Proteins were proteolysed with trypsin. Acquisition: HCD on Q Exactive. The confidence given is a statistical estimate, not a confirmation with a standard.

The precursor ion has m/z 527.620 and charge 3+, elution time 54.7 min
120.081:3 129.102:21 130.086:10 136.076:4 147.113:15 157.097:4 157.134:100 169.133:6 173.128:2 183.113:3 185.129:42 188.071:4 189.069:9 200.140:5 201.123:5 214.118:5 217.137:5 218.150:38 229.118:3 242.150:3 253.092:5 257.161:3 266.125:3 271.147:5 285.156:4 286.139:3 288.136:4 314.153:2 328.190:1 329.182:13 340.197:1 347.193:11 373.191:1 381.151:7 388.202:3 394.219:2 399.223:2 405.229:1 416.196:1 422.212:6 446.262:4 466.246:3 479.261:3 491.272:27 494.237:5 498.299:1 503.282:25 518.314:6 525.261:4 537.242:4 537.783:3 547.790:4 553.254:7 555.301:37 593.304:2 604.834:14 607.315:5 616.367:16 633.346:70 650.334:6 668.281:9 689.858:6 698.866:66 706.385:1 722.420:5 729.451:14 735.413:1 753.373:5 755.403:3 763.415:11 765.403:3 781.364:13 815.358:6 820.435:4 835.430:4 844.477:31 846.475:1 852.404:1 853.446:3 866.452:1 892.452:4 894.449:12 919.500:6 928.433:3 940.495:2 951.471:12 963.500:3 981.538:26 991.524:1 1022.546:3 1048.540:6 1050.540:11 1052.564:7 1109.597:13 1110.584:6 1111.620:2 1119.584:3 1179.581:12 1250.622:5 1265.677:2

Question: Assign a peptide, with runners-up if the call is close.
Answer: ALMGVGAHDIIGVEAK (very high, 99%)

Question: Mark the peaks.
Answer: {"y1-H2O": 129.102, "y1-NH3": 130.086, "y1": 147.113, "internal-GV": 157.097, "a2": 157.134, "b2": 185.129, "internal-MG": 189.069, "y2-H2O": 200.140, "y2-NH3": 201.123, "internal-GVG": 214.118, "y2": 218.150, "internal-DI": 229.118, "internal-HD": 253.092, "internal-GAH": 266.125, "internal-GVGA": 285.156, "internal-GVE": 286.139, "internal-MGV": 288.136, "y3-H2O": 329.182, "y3": 347.193, "b4": 373.191, "internal-GAHD": 381.151, "internal-DIIG": 399.223, "y4": 446.262, "y14^3": 466.246, "internal-HDII": 479.261, "y9^2": 491.272, "y5": 503.282, "y11^2": 555.301, "y12^2": 604.834, "y6": 616.367, "y13^2": 633.346, "y14-H2O^2": 689.858, "y14^2": 698.866, "y7": 729.451, "y15^2": 755.403, "y8": 844.477, "b9": 852.404, "y9": 981.538, "y11": 1109.597, "y13": 1265.677}